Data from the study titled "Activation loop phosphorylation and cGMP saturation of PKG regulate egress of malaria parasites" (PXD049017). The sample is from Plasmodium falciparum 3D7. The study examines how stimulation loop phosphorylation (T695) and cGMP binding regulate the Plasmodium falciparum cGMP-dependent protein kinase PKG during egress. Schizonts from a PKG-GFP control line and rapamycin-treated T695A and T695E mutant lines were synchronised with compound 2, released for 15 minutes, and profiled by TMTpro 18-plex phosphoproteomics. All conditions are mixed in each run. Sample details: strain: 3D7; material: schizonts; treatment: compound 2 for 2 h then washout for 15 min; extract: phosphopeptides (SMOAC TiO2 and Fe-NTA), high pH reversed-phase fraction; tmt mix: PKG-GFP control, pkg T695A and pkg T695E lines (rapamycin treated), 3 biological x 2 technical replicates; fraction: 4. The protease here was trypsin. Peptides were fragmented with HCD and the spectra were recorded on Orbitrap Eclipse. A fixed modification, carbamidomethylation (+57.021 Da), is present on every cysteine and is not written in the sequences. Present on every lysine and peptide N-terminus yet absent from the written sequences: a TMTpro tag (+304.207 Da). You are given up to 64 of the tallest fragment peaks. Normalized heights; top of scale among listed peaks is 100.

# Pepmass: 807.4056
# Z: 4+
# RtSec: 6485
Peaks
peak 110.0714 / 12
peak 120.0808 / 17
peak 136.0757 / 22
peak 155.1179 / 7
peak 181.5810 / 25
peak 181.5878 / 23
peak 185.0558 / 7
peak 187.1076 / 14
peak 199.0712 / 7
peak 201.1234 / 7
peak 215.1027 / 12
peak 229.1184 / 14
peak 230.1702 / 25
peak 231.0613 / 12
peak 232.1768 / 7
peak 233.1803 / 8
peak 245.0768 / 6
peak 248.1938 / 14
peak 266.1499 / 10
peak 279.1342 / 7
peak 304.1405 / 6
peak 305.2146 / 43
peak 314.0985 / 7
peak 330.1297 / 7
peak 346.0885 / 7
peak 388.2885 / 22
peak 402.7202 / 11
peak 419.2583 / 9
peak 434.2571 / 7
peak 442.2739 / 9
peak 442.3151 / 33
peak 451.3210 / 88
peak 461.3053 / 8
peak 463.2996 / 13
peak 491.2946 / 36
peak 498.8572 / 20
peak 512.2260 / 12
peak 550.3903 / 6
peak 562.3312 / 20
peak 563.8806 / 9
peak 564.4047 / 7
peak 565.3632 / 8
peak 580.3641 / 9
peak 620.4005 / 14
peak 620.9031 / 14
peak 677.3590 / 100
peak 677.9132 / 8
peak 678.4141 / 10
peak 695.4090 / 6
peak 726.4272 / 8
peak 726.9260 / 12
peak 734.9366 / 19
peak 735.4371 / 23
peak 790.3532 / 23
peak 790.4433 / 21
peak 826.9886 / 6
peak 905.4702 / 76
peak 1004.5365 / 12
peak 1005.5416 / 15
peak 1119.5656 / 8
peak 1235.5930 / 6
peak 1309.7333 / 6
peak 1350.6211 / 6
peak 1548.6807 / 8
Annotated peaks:
451.3210  y1+
442.3151  y2++
498.8572  y3++
620.4005  y5++
677.9132  y6++
734.9366  y7++
491.2946  b1+
562.3312  b2+
677.3590  b3+
790.4433  b4+
905.4702  b5+
1004.5365  b6+
1119.5656  b7+
726.4272  y7-NH3++
1005.5416  y12-H3PO4++
463.2996  a1+
187.1076  int DV-CO
201.1234  int DI-CO
215.1027  int DV
229.1184  int DI
231.0613  int DD
245.0768  int DE
330.1297  int DVD
346.0885  int DDD
305.2146  whole tag
620.9031  y5++ M+1
678.4141  y6++ M+1
726.9260  y7-NH3++ M+1
735.4371  y7++ M+1
Top hit: WADIDVDDDES[+79.9663]INDNEIKK
Estimated probability: 99%
Mods: phosphorylation on S11 | Calculated mass: 3225.5900 Da | Bond coverage: 13 of 18 | From protein: Eukaryotic translation initiation factor 3 subunit G (PF3D7_0815600, Q8IAZ3) | Protein's organism: Plasmodium falciparum